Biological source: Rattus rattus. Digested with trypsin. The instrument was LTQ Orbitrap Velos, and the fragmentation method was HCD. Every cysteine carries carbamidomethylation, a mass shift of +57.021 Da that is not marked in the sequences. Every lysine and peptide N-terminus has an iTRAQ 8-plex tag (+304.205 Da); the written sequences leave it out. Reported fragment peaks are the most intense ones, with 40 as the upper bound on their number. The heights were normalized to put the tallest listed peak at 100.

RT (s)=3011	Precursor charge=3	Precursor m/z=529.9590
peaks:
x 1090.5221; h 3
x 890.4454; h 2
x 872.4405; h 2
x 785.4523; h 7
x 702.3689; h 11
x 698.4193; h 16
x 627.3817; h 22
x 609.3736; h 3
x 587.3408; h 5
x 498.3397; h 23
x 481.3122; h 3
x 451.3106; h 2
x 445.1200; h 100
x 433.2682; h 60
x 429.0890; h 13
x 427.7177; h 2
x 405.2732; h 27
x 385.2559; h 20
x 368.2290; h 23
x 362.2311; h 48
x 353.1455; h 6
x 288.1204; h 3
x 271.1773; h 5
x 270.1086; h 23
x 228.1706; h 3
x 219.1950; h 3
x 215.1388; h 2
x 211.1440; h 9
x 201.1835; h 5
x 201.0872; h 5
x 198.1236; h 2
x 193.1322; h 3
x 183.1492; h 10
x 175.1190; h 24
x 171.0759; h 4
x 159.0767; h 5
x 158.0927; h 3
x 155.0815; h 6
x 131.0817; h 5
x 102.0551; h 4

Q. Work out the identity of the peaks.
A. 175.1190 = y1 +R; 385.2559 = y3 +PL; 193.1322 = y3++; 498.3397 = y4 +L; 627.3817 = y5 +E; 698.4193 = y6 +A; 785.4523 = y7 +S; 362.2311 = b1 +G; 433.2682 = b2 +A; 587.3408 = b4 +PG; 702.3689 = b5 +D; 890.4454 = b7 +TS; 1090.5221 = b9 +AE; 158.0927 = y1-NH3; 271.1773 = y2-NH3; 368.2290 = y3-NH3; 481.3122 = y4-NH3; 609.3736 = y5-H2O; 872.4405 = b7-H2O; 405.2732 = a2; 131.0817 = internal SA-CO; 155.0815 = internal PG; 159.0767 = internal SA; 183.1492 = internal LP-CO; 201.0872 = internal AE; 211.1440 = internal LP; 270.1086 = internal PGD; 288.1204 = internal SAE; 102.0551 = imm E

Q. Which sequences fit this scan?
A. GAPGDTSAELPLR, 0.99